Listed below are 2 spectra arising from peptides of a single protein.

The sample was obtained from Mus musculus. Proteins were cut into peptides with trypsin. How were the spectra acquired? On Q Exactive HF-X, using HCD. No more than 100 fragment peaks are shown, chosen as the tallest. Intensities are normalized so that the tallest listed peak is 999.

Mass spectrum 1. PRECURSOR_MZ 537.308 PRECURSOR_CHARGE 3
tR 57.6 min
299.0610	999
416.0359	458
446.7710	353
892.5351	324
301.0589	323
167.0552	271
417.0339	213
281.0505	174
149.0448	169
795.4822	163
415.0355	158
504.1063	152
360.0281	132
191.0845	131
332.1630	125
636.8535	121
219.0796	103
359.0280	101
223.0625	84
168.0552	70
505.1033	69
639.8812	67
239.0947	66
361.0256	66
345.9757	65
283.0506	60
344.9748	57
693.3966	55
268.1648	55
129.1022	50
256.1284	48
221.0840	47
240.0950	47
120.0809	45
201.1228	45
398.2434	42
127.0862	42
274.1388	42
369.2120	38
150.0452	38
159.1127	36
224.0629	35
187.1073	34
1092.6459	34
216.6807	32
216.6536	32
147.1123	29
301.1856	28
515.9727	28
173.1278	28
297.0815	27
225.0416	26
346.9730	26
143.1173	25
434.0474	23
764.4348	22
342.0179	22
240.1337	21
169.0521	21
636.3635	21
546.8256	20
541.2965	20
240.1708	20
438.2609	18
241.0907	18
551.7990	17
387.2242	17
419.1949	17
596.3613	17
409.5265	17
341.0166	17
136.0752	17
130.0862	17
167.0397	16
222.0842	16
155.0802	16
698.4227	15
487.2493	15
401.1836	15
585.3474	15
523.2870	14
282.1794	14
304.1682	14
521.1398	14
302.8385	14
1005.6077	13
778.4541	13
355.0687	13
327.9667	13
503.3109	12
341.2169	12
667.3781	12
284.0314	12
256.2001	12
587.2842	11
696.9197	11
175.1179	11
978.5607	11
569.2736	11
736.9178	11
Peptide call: M(+15.99)AISVSLPPLRQPGK
ID confidence: 0.99
Annotation: {"y1-H2O": 129.1022, "y1-NH3": 130.0862, "y1": 147.1123, "b2-CH4SO": 155.0802, "y2-NH3": 187.1073, "a2": 191.0845, "b2": 219.0796, "internal-SVS-H2O": 256.1284, "b3-CH4SO": 268.1648, "internal-SVS": 274.1388, "y3": 301.1856, "a3": 304.1682, "b3": 332.1630, "internal-ISVS": 387.2242, "y7²⁺": 398.2434, "b4-H2O": 401.1836, "b4": 419.1949, "y8-NH3²⁺": 438.2609, "y8²⁺": 446.7710, "y9²⁺": 503.3109, "parent-CH4SO³⁺": 515.9727, "b6-CH4SO": 541.2965, "y10²⁺": 546.8256, "y5": 585.3474, "b6-H2O": 587.2842, "y11²⁺": 596.3613, "y12²⁺": 639.8812, "y6": 698.4227, "y7-NH3": 778.4541, "y7": 795.4822, "y8": 892.5351, "y9": 1005.6077, "y10": 1092.6459}

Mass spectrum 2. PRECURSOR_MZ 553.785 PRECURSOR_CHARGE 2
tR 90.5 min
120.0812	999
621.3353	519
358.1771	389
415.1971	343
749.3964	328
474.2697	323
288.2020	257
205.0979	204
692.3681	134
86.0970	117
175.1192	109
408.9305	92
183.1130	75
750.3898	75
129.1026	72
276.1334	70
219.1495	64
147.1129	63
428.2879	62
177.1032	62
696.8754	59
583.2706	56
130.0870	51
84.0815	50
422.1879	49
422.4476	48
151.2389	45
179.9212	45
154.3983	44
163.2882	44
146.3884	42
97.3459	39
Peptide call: (-17.03)-QVFGAFGEIR
ID confidence: 0.99
Annotation: {"imm L/I": 86.0970, "imm F": 120.0812, "y1": 175.1192, "internal-FG-CO": 177.1032, "a2": 183.1130, "internal-FG": 205.0979, "internal-FGA": 276.1334, "y2": 288.2020, "b3": 358.1771, "b4": 415.1971, "y4": 474.2697, "y5": 621.3353, "y6": 692.3681, "y7": 749.3964}

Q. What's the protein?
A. A-kinase anchoring protein 17A (Akap17a, A0AAA9WW07).

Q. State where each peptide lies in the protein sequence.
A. MAISVSLPPLRQPGK (30-44), QVFGAFGEIR (232-241).

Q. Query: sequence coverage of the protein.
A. 25 out of 717 residues (3%).